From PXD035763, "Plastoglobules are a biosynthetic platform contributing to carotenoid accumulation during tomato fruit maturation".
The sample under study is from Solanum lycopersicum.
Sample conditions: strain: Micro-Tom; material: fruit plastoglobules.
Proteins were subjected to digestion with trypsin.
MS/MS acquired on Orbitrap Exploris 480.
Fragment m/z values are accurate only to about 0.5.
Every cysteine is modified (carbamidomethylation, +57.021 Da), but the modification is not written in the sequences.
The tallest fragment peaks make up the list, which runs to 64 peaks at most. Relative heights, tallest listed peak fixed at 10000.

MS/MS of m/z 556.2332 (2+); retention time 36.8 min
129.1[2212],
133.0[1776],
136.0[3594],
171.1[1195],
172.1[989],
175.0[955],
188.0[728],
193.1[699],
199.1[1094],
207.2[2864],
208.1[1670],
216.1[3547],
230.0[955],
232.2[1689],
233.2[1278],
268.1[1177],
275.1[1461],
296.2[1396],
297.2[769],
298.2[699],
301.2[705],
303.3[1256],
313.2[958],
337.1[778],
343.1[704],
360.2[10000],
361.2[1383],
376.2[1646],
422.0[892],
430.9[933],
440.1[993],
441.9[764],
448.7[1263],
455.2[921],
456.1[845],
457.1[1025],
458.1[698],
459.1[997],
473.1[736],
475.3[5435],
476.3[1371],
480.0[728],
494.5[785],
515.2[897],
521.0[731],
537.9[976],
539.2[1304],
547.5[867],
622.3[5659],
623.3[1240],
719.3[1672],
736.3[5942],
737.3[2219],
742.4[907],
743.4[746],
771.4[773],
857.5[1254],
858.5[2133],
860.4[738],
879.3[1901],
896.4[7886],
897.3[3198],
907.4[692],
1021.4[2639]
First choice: TNCNFDGAGR - firm
Precursor mass error: +0.5 ppm
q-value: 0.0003
Observed mass: 1110.452 Da
Peak assignments: 175.0 (y1); 188.0 (a2); 199.1 (b2-NH3); 216.1 (b2); 232.2 (y2); 303.3 (y3); 343.1 (y4-NH3); 360.2 (y4); 361.2 (y4 13C); 376.2 (b3); 448.7 (y8^2); 473.1 (b4-NH3); 475.3 (y5); 476.3 (y5 13C); 547.5 (parent-H2O^2); 622.3 (y6); 623.3 (y6 13C); 719.3 (y7-NH3); 736.3 (y7); 737.3 (y7 13C); 896.4 (y8); 897.3 (y8 13C)